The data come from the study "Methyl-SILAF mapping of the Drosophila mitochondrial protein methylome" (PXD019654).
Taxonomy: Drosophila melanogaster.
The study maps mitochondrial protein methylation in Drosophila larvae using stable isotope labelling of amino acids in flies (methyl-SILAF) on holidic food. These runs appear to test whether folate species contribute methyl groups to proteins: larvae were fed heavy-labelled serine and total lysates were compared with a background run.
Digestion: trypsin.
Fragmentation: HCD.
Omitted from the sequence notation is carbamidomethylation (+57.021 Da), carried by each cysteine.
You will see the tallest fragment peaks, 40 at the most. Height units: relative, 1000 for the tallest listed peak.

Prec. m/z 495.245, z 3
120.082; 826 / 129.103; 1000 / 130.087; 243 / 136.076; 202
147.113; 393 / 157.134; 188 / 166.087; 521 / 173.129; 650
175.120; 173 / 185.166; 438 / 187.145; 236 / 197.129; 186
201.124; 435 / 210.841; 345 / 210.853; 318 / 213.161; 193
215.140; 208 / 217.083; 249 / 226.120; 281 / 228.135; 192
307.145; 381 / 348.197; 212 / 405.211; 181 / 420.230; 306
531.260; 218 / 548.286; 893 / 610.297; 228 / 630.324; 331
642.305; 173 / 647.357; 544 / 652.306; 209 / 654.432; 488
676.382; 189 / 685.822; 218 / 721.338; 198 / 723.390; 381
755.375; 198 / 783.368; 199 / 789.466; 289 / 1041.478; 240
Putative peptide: LSLEGNFAPQSGNK, carrying a sodium ion in place of a proton (+21.982 Da) at an undetermined site
Assignment confidence: 0.40
Other candidates: none close
Measured neutral mass: 1482.713 Da
Peak labels:
m/z 147.113: y1
m/z 405.211: y4
m/z 630.324: y6
m/z 642.305: y12++
m/z 685.822: y13++
m/z 201.124: b2
m/z 783.368: b7
m/z 129.103: y1-H2O
m/z 130.087: y1-NH3
m/z 173.129: a2
m/z 755.375: a7
m/z 120.082: F immonium